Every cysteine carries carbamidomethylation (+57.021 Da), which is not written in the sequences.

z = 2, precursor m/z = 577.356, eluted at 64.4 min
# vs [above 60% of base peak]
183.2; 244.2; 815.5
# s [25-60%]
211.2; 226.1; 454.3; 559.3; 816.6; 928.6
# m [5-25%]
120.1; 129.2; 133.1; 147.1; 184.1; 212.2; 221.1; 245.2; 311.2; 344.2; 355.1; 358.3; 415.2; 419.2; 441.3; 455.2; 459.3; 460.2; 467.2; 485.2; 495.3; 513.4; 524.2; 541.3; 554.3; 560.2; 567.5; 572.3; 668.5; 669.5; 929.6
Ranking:
1. GAPIFTLPLPK, probability 99%
Modifications: none
Molecular formula: C57H92N12O13
Calculated monoisotopic mass: 1152.6907 Da
Explained intensity: 51%
Source protein: Trypanosoma Tc-38 (p38) protein domain-containing protein (Tb10.70.3030, Q38BH8)
Observed mass: 1152.697 Da
Order taken from the database: G1-A2, P8-L9
Assigned peaks: 147.1 y1+, 244.2 y2+, 454.3 y4+, 567.5 y5+, 668.5 y6+, 815.5 y7+, 928.6 y8+, 513.4 y9++, 226.1 b3+, 311.2 a4+, 129.2 b2+ or y1-H2O+, 120.1 Imm-F, 455.2 y4+ 13C, 669.5 y6+ 13C, 816.6 y7+ 13C, 929.6 y8+ 13C

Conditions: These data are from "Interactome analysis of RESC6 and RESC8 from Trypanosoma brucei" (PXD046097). Sample from Trypanosoma brucei. Experimental condition: strain: procyclic form 29-13; material: mitochondrial extract; extract: streptavidin pulldown of biotinylated proteins; genotype: RESC6-TurboID, RESC14 RNAi. Digestion of the proteins employed trypsin. Recorded with HCD fragmentation (instrument: Orbitrap Fusion Lumos). Fragment masses are of low resolution, good to about 0.5 m/z.